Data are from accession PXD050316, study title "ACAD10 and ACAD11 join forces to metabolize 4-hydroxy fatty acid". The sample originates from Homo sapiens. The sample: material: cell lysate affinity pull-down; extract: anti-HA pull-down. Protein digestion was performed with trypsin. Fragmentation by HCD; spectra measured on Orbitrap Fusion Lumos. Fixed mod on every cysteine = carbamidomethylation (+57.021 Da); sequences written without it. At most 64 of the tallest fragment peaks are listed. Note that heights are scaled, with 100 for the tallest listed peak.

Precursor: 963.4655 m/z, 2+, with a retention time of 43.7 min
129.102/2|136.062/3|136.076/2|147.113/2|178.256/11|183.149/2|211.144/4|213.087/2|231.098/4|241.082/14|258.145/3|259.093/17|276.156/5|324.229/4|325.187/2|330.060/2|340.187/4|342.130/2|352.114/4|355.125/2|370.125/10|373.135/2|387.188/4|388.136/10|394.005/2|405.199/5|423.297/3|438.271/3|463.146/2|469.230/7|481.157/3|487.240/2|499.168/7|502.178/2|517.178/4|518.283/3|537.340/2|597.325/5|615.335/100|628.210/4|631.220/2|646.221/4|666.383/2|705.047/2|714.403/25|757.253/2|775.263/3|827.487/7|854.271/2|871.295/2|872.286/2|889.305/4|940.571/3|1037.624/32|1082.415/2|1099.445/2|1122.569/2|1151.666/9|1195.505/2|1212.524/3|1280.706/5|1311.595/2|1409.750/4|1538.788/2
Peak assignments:
147.113 y1 +K
276.156 y2 +E
405.199 y3 +E
518.283 y4 +L
615.335 y5 +P
714.403 y6 +V
827.487 y7 +L
940.571 y8 +L
1037.624 y9 +P
1151.666 y10 +N
1280.706 y11 +E
1409.750 y12 +E
1538.788 y13 +E
259.093 b2 +EE
388.136 b3 +E
517.178 b4 +E
646.221 b5 +E
775.263 b6 +E
889.305 b7 +N
1099.445 b9 +PL
1212.524 b10 +L
1311.595 b11 +V
129.102 y1-18
258.145 y2-18
387.188 y3-18
597.325 y5-18
241.082 b2-18
370.125 b3-18
499.168 b4-18
628.210 b5-18
757.253 b6-18
871.295 b7-18
872.286 b7-17
1082.415 b9-17
1195.505 b10-17
231.098 a2
183.149 internal PL-28
211.144 internal PL
324.229 internal PLL
325.187 internal NPL
340.187 internal PLE
355.125 internal EEN-18
373.135 internal EEN
423.297 internal PLLV
438.271 internal NPLL
469.230 internal PLEE
502.178 internal EEEN
Top candidate: EEEEEENPLLVPLEEK, 0.99
Theoretical neutral mass: 1924.9153 Da; Backbone bonds with an ion: 14 of 15; Protein's organism: Homo sapiens; Observed mass: 1924.916 Da; Residues the ladder does not order: none